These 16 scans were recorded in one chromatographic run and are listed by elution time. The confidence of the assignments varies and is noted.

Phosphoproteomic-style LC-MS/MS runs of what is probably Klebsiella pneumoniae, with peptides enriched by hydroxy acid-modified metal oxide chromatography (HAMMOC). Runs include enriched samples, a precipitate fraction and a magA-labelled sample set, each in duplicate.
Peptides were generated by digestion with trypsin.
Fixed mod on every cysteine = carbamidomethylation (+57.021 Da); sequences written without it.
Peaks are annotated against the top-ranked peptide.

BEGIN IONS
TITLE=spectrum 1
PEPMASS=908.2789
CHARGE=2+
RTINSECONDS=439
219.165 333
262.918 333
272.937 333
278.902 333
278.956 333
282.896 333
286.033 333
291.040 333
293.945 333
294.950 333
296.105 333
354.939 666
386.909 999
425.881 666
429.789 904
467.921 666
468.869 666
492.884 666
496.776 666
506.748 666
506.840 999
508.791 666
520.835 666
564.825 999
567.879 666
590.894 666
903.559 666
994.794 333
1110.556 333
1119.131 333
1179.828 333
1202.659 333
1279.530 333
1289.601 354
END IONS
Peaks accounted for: -
Proposed peptide: no peptide assigned

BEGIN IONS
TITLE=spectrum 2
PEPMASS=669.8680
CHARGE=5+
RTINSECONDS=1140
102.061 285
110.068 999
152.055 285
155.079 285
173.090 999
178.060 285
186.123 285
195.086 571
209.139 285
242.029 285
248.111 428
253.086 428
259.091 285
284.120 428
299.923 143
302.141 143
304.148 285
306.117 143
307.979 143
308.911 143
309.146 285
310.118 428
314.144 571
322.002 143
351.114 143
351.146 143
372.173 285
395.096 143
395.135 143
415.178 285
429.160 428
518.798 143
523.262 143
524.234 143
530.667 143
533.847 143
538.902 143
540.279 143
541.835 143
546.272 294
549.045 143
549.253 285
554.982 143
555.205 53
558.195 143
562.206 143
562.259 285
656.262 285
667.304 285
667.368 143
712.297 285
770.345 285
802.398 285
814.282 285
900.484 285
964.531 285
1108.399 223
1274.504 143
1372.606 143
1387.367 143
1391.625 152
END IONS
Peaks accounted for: -
Proposed peptide: not identified

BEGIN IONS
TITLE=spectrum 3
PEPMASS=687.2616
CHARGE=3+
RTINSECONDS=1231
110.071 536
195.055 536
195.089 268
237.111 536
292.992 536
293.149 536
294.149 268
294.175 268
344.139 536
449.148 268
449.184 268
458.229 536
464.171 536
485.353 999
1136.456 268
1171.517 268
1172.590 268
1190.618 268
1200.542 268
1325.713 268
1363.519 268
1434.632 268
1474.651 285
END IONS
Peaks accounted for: -
Proposed peptide: no reliable match

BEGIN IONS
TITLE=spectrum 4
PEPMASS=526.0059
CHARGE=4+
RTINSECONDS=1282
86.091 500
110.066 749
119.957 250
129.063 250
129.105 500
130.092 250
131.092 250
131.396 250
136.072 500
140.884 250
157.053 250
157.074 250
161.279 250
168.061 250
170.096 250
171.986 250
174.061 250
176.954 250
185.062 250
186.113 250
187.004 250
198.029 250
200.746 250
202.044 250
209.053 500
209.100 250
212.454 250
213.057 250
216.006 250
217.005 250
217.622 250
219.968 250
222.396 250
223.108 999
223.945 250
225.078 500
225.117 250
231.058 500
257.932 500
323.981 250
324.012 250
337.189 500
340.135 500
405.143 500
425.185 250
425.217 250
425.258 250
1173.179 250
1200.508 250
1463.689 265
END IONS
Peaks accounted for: -
Proposed peptide: unassigned

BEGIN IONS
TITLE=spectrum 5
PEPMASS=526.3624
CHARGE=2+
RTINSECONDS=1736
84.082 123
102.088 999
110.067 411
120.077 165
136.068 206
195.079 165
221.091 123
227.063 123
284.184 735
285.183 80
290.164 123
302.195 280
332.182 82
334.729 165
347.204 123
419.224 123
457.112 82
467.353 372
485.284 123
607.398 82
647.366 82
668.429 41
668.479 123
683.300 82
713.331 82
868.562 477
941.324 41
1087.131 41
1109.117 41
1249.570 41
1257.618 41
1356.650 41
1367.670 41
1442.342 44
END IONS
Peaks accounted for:
| m/z | ion |
|---|---|
| 668.429 | y6 |
| 334.729 | y6++ |
| 84.082 | imm(K-NH3) |
Proposed peptide: KVRLLGPLR
Assignment confidence: 60%
Other possibilities: something else (40%)

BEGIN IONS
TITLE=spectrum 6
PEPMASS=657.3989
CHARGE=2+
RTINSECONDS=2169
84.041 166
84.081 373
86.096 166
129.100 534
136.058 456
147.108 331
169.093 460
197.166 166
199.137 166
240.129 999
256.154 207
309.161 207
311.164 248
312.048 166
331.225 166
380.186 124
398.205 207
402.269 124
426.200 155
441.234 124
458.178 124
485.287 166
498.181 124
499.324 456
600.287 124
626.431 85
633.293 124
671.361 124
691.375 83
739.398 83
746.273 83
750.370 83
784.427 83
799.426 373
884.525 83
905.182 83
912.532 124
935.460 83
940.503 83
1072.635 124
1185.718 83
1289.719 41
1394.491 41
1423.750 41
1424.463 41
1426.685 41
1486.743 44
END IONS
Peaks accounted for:
| m/z | ion |
|---|---|
| 147.108 | y1 +K |
| 402.269 | y4 +IAA |
| 1072.635 | y11 |
| 1185.718 | y12 +L |
| 799.426 | b8 |
| 912.532 | b9 +I |
| 129.100 | y1-H2O |
| 884.525 | a9 |
| 84.081 | imm(K-NH3) |
| 86.096 | imm(L/I) |
Proposed peptide: KLADSGLNIIAAK
Assignment confidence: 90%
Modified residues: none; Error: +9.0 ppm; Intensity explained: 27%

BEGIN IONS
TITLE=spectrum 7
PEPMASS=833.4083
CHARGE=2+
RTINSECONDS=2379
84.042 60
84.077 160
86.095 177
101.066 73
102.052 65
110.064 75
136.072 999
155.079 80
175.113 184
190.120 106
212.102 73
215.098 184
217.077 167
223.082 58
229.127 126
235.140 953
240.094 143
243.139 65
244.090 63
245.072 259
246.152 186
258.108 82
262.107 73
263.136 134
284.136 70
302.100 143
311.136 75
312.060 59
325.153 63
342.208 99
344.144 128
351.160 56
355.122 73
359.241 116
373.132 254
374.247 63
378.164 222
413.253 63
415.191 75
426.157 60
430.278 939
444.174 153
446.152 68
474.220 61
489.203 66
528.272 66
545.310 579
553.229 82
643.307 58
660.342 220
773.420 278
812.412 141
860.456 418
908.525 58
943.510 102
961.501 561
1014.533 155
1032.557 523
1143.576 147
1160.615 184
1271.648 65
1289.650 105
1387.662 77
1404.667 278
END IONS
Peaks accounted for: -
Proposed peptide: unassigned
Several fragments fit a peptide of similar m/z: YVDEQATSLDDALAR, 2+, precursor 833.91. Ions: y2 246.152, b2 263.136, y3 359.241, b3 378.164, y4 430.278, y5 545.310, y7 773.420, y8 860.456, y9 961.501, y12 1289.650, y13 1404.667

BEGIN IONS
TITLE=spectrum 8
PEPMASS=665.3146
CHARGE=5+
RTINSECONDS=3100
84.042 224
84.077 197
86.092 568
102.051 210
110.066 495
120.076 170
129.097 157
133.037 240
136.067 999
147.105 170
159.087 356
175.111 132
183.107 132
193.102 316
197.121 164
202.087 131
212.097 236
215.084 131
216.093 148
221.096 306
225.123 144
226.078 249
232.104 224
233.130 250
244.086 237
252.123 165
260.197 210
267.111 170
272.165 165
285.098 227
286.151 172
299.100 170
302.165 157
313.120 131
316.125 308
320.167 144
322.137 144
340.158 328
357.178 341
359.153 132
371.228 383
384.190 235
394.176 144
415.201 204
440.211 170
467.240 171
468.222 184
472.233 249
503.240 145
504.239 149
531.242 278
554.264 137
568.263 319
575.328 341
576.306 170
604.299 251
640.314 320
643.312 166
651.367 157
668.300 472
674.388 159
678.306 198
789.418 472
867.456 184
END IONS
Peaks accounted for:
| m/z | ion |
|---|---|
| 260.197 | y2 +LK |
| 285.098 | b2 +HM(+15.99) |
| 531.242 | b4 +VF |
| 668.300 | b5 +H |
| 440.211 | b7++ +PN |
| 504.239 | b8++ +Q |
| 568.263 | b9++ +Q |
| 371.228 | y3-NH3 |
| 467.240 | b4-CH4SO |
| 604.299 | b5-CH4SO |
| 503.240 | a4 |
| 640.314 | a5 |
| 84.042 | imm(E-H2O) |
Proposed peptide: HM(+15.99)VFHPNQQYAYCVNELNSSVDVWQLK
Assignment confidence: 90%
Modified residues: oxidation on M2; Error: +0.9 ppm; Intensity explained: 22%

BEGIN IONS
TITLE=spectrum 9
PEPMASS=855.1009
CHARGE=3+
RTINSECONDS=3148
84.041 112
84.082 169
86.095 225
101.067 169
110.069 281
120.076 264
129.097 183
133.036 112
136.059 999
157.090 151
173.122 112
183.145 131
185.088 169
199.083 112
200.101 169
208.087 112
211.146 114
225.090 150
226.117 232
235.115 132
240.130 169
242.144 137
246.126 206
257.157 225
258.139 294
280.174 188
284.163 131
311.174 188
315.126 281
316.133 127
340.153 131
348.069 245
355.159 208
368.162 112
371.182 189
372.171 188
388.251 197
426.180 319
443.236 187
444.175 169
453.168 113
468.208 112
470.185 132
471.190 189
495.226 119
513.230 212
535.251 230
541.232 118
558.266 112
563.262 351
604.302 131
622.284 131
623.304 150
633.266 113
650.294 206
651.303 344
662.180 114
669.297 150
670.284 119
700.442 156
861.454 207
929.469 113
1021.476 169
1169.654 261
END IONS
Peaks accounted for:
| m/z | ion |
|---|---|
| 388.251 | y3 +LQK |
| 700.442 | y6 +AQI |
| 1169.654 | y10 |
| 185.088 | b2 +SP |
| 284.163 | b3 +V |
| 513.230 | b5 +ND |
| 650.294 | b6 +H |
| 258.139 | y2-NH3 |
| 495.226 | b5-H2O |
| 633.266 | b6-NH3 |
| 558.266 | b10-H2O++ |
| 311.174 | PVN internal |
| 355.159 | PQE internal |
| 371.182 | PLC internal |
| 444.175 | QEDA internal |
| 470.185 | PQED internal |
| 541.232 | PQEDA internal |
| 563.262 | PVNDH internal |
| 669.297 | PQEDAQ internal |
| 84.082 | imm(K-NH3) |
| 86.095 | imm(L/I) |
| 110.069 | imm(H) |
Proposed peptide: SPVNDHPLCLFNPQEDAQILQK
Assignment confidence: 90%
Modified residues: only the fixed ones; Error: +10.6 ppm; Intensity explained: 34%

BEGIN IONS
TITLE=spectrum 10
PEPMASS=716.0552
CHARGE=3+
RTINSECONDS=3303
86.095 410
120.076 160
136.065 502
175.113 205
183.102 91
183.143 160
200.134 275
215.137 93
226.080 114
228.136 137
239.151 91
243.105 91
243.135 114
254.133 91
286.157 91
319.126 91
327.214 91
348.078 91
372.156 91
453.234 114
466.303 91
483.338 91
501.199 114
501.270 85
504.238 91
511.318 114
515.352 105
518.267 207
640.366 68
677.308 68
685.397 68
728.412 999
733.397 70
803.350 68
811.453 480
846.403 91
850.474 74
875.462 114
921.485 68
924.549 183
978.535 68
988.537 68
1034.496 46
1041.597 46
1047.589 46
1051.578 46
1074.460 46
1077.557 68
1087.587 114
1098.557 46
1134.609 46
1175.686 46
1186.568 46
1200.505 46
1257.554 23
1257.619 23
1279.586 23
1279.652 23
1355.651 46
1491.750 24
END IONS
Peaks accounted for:
| m/z | ion |
|---|---|
| 175.113 | y1 +R |
| 518.267 | y4 +NQT |
| 728.412 | y6 +PL |
| 875.462 | y7 +M(+15.99) |
| 988.537 | y8 +L |
| 1279.652 | y10 +QY |
| 511.318 | b6 |
| 811.453 | y7-CH4SO |
| 1087.587 | y9-CH4SO |
| 850.474 | b9-NH3 |
| 978.535 | b10-NH3 |
| 483.338 | a6 |
| 228.136 | GIG internal |
| 372.156 | ENQ internal |
| 86.095 | imm(L/I) |
Proposed peptide: LAGIGVIENQYLM(+15.99)PLNQTR
Assignment confidence: 90%
Modified residues: oxidation on M13; Error: +8.6 ppm; Intensity explained: 44%

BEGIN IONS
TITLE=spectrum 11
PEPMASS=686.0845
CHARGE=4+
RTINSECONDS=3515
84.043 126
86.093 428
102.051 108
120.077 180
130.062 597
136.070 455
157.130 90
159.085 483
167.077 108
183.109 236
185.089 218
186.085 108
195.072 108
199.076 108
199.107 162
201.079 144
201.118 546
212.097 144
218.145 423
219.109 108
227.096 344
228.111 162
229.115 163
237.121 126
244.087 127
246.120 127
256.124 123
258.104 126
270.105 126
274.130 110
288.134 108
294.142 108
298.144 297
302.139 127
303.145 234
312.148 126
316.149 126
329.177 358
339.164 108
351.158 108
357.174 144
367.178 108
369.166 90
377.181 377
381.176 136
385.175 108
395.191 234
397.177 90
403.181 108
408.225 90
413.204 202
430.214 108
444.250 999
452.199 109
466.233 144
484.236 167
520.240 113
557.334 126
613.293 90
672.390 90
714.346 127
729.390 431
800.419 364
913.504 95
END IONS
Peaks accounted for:
| m/z | ion |
|---|---|
| 218.145 | y2 +AK |
| 444.250 | y4 +PE |
| 557.334 | y5 +L |
| 729.390 | y7 +GD |
| 800.419 | y8 +A |
| 913.504 | y9 +L |
| 229.115 | b2 +EV |
| 329.177 | y3-H2O |
| 413.204 | b4-H2O |
| 484.236 | b5-H2O |
| 613.293 | b6-H2O |
| 714.346 | b7-H2O |
| 298.144 | PEA internal |
| 302.139 | TAE internal |
| 357.174 | LAGD internal |
| 403.181 | TTAE internal |
| 84.043 | imm(E-H2O) |
Proposed peptide: EVTTAETYSWTQGSWTLAGDLPEAK
Assignment confidence: 90%
Modified residues: none; Error: +8.0 ppm; Intensity explained: 34%

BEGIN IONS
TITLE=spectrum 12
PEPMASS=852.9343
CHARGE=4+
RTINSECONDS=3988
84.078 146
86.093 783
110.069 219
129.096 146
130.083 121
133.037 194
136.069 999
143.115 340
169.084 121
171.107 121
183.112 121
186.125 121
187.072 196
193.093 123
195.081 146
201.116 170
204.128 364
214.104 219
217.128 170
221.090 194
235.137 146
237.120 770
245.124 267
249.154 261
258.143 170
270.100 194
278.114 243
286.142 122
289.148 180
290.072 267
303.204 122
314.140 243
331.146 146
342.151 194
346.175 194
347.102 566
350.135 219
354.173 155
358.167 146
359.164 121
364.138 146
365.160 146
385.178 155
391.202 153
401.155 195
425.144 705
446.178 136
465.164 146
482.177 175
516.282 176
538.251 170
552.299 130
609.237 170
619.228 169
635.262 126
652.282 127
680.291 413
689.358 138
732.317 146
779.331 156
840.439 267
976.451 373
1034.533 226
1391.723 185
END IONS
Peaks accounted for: -
Proposed peptide: unidentified

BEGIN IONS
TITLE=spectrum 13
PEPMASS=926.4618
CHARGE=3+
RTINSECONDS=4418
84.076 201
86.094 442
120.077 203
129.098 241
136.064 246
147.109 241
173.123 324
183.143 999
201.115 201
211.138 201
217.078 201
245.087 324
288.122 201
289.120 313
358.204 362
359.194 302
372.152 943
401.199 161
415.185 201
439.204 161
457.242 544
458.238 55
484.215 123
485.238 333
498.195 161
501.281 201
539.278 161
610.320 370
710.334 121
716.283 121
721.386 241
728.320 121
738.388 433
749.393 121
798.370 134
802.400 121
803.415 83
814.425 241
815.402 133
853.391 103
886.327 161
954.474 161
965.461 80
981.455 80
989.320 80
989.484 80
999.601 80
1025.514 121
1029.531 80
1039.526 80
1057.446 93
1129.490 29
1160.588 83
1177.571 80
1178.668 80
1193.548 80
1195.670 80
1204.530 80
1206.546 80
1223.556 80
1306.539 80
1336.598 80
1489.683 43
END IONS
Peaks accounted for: -
Proposed peptide: no reliable match

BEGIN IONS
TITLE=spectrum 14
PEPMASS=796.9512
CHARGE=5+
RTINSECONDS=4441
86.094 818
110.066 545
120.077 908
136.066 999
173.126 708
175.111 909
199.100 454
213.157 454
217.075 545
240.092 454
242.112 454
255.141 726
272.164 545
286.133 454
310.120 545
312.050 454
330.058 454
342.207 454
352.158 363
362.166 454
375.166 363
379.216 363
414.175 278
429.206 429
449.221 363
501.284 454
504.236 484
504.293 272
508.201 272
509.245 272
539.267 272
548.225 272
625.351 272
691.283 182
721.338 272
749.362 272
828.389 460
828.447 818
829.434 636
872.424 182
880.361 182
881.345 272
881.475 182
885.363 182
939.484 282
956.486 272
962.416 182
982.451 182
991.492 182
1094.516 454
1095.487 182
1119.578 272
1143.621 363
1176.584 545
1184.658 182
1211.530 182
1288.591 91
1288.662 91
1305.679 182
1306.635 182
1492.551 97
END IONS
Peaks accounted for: -
Proposed peptide: no peptide assigned

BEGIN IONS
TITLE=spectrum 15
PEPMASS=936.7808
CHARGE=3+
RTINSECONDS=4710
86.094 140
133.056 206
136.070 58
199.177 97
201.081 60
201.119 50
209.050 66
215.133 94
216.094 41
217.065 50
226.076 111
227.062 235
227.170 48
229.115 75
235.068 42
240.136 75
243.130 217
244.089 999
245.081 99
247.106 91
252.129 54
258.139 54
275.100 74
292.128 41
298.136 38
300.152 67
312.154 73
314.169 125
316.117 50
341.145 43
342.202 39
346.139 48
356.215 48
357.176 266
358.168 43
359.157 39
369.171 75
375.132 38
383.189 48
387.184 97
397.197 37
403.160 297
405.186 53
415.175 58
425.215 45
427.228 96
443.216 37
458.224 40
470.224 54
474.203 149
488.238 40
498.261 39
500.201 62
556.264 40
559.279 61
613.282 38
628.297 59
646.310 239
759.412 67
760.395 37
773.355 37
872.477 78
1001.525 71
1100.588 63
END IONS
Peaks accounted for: -
Proposed peptide: unidentified

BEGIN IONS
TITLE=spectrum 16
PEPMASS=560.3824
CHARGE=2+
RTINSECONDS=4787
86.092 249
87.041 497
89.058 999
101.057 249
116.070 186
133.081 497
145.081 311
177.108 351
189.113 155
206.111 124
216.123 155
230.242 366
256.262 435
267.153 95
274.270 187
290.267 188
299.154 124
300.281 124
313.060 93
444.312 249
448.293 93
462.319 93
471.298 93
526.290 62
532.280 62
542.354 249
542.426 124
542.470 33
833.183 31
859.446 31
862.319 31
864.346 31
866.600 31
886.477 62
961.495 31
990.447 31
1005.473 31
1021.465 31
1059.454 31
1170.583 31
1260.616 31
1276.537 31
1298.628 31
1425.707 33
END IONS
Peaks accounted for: -
Proposed peptide: unidentified